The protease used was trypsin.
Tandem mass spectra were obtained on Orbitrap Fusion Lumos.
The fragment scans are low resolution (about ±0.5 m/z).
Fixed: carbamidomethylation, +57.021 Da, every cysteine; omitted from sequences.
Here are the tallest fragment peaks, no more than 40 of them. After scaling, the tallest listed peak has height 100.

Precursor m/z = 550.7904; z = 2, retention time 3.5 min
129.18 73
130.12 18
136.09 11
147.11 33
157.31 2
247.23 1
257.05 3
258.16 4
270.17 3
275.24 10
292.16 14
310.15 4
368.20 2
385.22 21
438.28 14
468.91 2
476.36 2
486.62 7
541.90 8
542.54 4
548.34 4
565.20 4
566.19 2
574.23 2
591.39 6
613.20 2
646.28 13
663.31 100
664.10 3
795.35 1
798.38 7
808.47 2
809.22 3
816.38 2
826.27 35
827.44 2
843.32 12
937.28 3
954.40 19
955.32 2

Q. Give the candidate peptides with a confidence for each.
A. RLDYDYKK (0.99)

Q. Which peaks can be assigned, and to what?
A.
663.31  b5
129.18  a1 or y1-H2O
826.27  b6
147.11  y1
385.22  b3
954.40  b7
438.28  y3
646.28  b5-NH3
136.09  imm Y
275.24  y2
541.90  p-H2O^2
798.38  a6
548.34  b4
258.16  y2-NH3
809.22  b6-NH3
270.17  b2
368.20  b3-NH3
955.32  b7+i
827.44  b6+i

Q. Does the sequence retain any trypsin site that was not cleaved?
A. 2, on the C-terminal side of R1 and K7.

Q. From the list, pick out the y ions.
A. y1, y2 and y3.

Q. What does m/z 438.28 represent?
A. The peak at m/z 438.28 is the ion y3, which here means the last 3 residues (YKK), charge 1+.